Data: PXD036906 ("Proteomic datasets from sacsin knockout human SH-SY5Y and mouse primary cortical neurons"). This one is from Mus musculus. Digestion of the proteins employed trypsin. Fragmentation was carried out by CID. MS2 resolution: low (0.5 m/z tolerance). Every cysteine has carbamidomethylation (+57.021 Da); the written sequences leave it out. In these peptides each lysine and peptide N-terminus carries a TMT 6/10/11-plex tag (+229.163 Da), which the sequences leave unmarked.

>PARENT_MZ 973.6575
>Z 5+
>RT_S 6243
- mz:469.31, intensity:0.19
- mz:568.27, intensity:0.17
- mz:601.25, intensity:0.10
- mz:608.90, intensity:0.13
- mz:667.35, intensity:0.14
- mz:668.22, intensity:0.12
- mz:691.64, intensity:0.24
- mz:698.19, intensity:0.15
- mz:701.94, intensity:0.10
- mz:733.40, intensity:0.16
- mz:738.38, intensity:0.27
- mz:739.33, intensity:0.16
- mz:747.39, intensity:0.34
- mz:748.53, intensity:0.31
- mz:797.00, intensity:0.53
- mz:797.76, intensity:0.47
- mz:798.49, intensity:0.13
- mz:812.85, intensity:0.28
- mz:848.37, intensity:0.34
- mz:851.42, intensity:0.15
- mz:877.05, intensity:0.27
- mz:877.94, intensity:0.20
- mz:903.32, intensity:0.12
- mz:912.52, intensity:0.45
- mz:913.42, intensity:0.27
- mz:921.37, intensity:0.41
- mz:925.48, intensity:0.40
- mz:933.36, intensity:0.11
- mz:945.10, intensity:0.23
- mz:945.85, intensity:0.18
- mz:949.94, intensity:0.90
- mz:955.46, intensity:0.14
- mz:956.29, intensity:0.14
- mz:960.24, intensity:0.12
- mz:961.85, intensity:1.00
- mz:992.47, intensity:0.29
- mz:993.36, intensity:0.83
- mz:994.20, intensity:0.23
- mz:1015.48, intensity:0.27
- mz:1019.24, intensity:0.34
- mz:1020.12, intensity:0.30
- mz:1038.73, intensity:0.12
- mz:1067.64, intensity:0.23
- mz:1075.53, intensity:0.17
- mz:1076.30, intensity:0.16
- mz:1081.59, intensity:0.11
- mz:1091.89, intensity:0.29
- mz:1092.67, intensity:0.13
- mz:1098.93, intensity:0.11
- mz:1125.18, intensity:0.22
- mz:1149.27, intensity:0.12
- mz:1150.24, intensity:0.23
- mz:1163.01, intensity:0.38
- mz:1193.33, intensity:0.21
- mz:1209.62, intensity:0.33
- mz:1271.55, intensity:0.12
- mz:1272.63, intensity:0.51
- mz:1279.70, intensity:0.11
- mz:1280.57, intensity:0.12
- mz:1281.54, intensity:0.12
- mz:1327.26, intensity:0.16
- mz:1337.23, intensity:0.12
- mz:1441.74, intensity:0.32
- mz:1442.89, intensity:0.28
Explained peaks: y9++ 691.64, y15++ 1019.24, y16++ 1075.53, y17++ 1149.27, y20++ 1271.55, b3 601.25, b10++ 747.39, b11++ 797.00, b12++ 877.05, b13++ 912.52, b14++ 992.47, a5 798.49, b4 or b9++ 698.19, y20+++ or y12++ 848.37
Interpretation: AYHPQCFTCVVCACPLEGTSFIVDQANQPHCVPDYHK (90%)
PTMs: only the fixed ones; Explained intensity: 22%; Protein: Zyxin (Zyx, Q62523); Taxon: Mus musculus; Neutral mass: 4863.251 Da